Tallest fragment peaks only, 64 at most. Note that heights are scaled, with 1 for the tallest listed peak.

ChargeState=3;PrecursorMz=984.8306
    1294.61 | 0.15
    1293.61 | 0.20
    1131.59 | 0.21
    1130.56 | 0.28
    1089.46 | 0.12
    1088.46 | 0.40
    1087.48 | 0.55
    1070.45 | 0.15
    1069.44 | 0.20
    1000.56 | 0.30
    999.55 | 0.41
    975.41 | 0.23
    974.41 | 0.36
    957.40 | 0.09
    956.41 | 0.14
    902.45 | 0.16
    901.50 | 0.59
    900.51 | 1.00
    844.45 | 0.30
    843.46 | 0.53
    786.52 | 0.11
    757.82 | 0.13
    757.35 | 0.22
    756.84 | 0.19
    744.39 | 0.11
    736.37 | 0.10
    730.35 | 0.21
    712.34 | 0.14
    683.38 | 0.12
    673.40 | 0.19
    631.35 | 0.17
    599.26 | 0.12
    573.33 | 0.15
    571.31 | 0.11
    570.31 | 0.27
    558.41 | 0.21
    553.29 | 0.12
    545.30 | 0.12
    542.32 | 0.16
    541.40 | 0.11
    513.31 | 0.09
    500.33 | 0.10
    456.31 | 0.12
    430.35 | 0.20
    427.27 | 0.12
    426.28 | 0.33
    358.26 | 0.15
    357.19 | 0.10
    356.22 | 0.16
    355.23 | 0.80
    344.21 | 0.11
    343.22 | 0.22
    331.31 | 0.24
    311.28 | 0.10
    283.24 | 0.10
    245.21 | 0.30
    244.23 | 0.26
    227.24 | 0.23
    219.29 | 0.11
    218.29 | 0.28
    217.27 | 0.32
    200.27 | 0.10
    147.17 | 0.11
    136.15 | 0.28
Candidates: {"MILSGELDDLPEQAFYMVGGIDQVIAK": "firm"}
PTMs: none
Formula: C132H210N30O42S2
Error: +1.3 ppm
Explained intensity: 59%
Bonds covered: 18 of 26
Source protein: ATP synthase subunit beta (atpD, Q10Z38)
Residues: 450-476
Protein's organism: Trichodesmium erythraeum
Precursor neutral mass: 2951.470 Da
Fragment assignments: 147.17 -> y1, 331.31 -> y3, 430.35 -> y4, 558.41 -> y5, 673.40 -> y6, 786.52 -> y7, 843.46 -> y8, 900.51 -> y9, 999.55 -> y10, 500.33 -> y10²⁺, 1130.56 -> y11, 1293.61 -> y12, 245.21 -> b2, 358.26 -> b3, 631.35 -> b6, 744.39 -> b7, 974.41 -> b9, 1087.48 -> b10, 757.35 -> b14²⁺, 956.41 -> b9-H2O, 1069.44 -> b10-H2O, 136.15 -> Imm-Y, 844.45 -> y8 13C, 901.50 -> y9 13C, 957.40 -> b9-H2O 13C, 975.41 -> b9 13C, 1000.56 -> y10 13C, 1070.45 -> b10-H2O 13C, 1088.46 -> b10 13C, 1131.59 -> y11 13C, 1294.61 -> y12 13C

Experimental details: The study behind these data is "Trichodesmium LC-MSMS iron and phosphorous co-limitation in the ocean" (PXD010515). Sample: Trichodesmium erythraeum IMS101. The sample: strain: IMS101. The digest was prepared with trypsin. What were the spectra measured on? Orbitrap Fusion. Fragment tolerance: 0.5 m/z.